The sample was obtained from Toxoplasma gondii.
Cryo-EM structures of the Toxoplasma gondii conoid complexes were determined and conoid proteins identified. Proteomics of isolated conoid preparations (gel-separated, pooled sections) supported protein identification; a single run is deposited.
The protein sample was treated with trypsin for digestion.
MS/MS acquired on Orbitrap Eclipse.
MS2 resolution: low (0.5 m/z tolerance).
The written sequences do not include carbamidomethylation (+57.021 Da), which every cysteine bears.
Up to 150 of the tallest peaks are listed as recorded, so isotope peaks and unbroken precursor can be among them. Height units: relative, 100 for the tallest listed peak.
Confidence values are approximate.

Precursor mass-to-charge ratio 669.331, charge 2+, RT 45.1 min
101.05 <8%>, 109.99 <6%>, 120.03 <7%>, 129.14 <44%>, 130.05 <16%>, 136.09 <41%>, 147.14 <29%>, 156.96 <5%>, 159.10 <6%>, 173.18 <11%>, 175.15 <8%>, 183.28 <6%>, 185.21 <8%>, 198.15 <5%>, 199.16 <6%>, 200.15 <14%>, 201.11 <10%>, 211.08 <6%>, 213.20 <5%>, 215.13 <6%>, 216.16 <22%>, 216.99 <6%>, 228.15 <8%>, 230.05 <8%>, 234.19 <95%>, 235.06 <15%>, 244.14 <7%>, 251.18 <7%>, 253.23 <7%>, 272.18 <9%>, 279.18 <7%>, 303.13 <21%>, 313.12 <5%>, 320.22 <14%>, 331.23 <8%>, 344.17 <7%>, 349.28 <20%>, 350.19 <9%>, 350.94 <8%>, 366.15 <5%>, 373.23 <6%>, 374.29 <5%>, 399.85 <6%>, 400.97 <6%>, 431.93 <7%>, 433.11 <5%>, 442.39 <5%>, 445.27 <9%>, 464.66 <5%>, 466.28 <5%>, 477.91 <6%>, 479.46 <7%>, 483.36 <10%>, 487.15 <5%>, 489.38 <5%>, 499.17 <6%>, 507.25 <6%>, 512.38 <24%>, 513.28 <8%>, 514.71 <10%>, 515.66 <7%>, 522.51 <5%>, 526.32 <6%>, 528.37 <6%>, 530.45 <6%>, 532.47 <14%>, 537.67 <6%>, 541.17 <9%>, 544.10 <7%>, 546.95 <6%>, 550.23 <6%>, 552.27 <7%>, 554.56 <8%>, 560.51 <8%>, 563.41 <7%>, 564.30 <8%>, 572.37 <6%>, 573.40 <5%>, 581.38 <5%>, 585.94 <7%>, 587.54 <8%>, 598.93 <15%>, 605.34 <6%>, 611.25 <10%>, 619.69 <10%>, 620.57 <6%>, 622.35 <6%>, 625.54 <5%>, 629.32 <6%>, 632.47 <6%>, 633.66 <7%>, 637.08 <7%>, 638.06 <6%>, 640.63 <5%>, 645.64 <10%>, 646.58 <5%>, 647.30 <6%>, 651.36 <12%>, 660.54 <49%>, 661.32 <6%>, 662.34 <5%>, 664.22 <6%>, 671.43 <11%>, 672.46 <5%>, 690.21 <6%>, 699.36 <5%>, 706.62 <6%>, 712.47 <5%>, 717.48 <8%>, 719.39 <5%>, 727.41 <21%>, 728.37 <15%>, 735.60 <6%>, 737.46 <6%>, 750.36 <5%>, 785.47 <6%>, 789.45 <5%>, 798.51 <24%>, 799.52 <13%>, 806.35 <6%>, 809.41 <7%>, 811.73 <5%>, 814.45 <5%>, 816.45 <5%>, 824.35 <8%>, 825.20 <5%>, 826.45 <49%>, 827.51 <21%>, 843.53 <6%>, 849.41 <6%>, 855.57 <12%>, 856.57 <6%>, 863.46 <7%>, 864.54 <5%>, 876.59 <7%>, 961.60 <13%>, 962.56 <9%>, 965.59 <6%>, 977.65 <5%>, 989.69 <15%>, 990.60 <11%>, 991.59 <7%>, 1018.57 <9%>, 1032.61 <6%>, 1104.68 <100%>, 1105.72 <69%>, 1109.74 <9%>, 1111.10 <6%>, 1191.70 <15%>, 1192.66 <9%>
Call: YRYPFVYDSK
Probability: 0.99
Modifications: none | Chemical formula: C65H88N14O17 | Theoretical neutral mass: 1336.6452 Da | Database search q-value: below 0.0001 | Protein match: Apical membrane antigen AMA1 (TGME49_255260, S8GKS3) | Position in protein: 213-222 | Taxon: Toxoplasma gondii
Ion assignments:
1104.68 b8
234.19 y2
1105.72 b8 isotope
826.45 b6
660.54 parent-H2O++
129.14 y1-H2O
147.14 y1
798.51 a6
512.38 y4
216.16 y2-H2O
827.51 b6 isotope
727.41 b5
303.13 b2-NH3
349.28 y3
989.69 b7
1191.70 b9
320.22 b2
961.60 a7
855.57 y7
990.60 b7 isotope
483.36 b3
611.25 y5
1192.66 b9 isotope
1018.57 y8
331.23 y3-H2O
513.28 y4 isotope
563.41 b4-NH3
856.57 y7 isotope
466.28 b3-NH3